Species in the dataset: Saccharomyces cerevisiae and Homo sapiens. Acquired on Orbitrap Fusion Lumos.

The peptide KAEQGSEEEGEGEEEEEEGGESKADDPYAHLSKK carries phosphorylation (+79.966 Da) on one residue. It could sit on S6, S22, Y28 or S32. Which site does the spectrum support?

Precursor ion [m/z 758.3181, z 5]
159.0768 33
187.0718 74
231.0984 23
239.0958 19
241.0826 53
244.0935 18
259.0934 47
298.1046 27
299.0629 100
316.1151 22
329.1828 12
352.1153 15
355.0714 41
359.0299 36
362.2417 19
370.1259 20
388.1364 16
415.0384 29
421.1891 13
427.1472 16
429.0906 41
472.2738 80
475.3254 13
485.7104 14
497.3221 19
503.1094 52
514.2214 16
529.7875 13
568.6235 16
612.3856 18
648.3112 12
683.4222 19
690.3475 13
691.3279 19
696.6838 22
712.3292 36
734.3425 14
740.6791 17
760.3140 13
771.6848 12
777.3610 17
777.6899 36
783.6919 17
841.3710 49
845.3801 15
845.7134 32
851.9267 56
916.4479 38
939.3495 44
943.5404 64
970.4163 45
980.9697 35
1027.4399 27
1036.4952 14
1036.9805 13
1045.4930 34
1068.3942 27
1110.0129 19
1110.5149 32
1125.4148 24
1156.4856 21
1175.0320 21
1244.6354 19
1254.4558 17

The modification lies on S6, hence KAEQGS[+79.9663]EEEGEGEEEEEEGGESKADDPYAHLSKK. Compatible with y16^2 at 851.9267, y17^2 at 916.4479 and b8 at 939.3495: S6. Not compatible: S22. For y8^2 at 472.2738, y16^2 at 851.9267 and y8 at 943.5404, S6 gives a match and placement on Y28 gives none. The signal assigned to y8^2 at 472.2738, y16^2 at 851.9267 and y8 at 943.5404 is compatible with S6 and not with S32.

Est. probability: 0.99
Ion assignments:
159.0768: internal-EG-28
187.0718: internal-EG
231.0984: internal-EE-28
241.0826: internal-EE-18
244.0935: internal-GEG
259.0934: internal-EE
298.1046: internal-EEG-18
316.1151: internal-EEG
329.1828: b3
362.2417: y3
370.1259: internal-EEE-18
388.1364: internal-EEE
421.1891: b8-98^2
472.2738: y8^2
475.3254: y4
485.7104: b9-98^2
514.2214: b10-98^2
529.7875: y9^2
612.3856: y5
683.4222: y6
712.3292: b7-98
841.3710: b8-98
845.3801: y23^3
845.7134: y23^3 13C
851.9267: y16^2
916.4479: y17^2
939.3495: b8
943.5404: y8
970.4163: b9-98
980.9697: y18^2
1027.4399: b10-98
1036.4952: y19-18^2
1036.9805: y19-17^2
1045.4930: y19^2
1068.3942: b9
1110.0129: y20^2
1110.5149: y20^2 13C
1125.4148: b10
1156.4856: b11-98
1244.6354: y11
1254.4558: b11